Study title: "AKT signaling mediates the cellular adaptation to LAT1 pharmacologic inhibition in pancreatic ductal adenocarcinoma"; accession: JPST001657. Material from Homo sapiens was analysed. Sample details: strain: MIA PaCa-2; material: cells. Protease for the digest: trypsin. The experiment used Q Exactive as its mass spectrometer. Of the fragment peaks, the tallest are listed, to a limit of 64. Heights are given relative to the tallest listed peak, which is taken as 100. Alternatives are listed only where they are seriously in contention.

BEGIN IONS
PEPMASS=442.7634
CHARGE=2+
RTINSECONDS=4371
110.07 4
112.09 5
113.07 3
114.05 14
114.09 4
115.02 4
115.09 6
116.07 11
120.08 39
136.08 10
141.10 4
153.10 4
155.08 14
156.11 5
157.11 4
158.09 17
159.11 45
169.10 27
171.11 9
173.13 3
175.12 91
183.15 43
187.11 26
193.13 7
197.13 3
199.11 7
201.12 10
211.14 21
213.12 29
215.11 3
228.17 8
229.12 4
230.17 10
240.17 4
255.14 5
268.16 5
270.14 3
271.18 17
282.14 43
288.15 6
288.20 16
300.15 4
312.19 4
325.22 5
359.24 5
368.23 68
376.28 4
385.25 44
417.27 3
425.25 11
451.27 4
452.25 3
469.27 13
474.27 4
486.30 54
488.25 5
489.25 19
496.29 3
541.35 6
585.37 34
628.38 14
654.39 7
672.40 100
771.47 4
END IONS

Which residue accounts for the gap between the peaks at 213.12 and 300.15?
Observed 87.03, residue mass 87.03, matched to serine (S).

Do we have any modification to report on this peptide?
Yes, it carries acetylation on the N-terminus.

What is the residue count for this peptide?
Peptide length = 8 residues.

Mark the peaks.
y1 175.12, y2 288.20, y3 385.25, y4 486.30, y5 585.37, y6 672.40, y7 771.47, b1 114.05, b2 213.12, b3 300.15, y1-H2O 157.11, y1-NH3 158.09, y2-NH3 271.18, y3-NH3 368.23, y4-NH3 469.27, y6-H2O 654.39, b3-H2O 282.14, internal VS-CO 159.11, internal VS-H2O 169.10, internal TP-CO 171.11, internal VT-CO 173.13, internal PI-CO 183.15, internal VS 187.11, internal TP 199.11, internal VT 201.12, internal PI 211.14, internal SVT-H2O 270.14, internal SVT 288.15, internal TPI 312.19, imm R-NH3 112.09

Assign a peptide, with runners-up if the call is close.
1) [Acetyl]-AVSVTPIR	99%

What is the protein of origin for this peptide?
Muscleblind-like protein 1 (MBNL1, Q9NR56), residues 2 to 9.

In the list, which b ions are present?
b1, b2 and b3.

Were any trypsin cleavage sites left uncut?
No site was missed.